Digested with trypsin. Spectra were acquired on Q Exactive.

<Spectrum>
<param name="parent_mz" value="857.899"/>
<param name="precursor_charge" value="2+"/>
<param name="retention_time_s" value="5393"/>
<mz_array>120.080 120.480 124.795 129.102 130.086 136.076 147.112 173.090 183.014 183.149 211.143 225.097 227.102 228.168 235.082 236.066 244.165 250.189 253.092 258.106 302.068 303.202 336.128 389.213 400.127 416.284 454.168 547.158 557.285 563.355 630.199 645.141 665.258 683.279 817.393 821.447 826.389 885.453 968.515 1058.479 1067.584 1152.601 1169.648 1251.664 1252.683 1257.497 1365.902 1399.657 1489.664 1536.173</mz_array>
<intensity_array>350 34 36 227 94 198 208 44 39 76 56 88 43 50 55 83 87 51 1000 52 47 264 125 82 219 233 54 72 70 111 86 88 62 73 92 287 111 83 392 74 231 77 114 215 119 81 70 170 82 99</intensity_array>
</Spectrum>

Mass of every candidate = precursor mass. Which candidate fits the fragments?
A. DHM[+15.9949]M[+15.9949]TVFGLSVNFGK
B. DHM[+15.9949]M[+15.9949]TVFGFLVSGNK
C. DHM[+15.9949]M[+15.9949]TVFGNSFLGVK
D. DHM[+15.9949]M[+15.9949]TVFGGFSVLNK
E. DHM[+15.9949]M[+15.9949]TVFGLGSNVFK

Answer: C, DHM[+15.9949]M[+15.9949]TVFGNSFLGVK. Matched b and y ions per candidate: 7 for A, 7 for B, 10 for C, 7 for D and 7 for E.

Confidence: firm, 99%
Fragment assignments: 120.080 -> imm F, 129.102 -> y1-H2O, 130.086 -> y1-NH3, 147.112 -> y1, 225.097 -> a2, 228.168 -> y2-H2O, 235.082 -> b2-H2O, 253.092 -> b2, 303.202 -> y3, 336.128 -> b3-CH4SO, 400.127 -> b3, 416.284 -> y4, 547.158 -> b4, 563.355 -> y5, 630.199 -> b5-H2O, 683.279 -> b6-CH4SO, 821.447 -> y8, 968.515 -> y9, 1067.584 -> y10, 1251.664 -> y12-CH4SO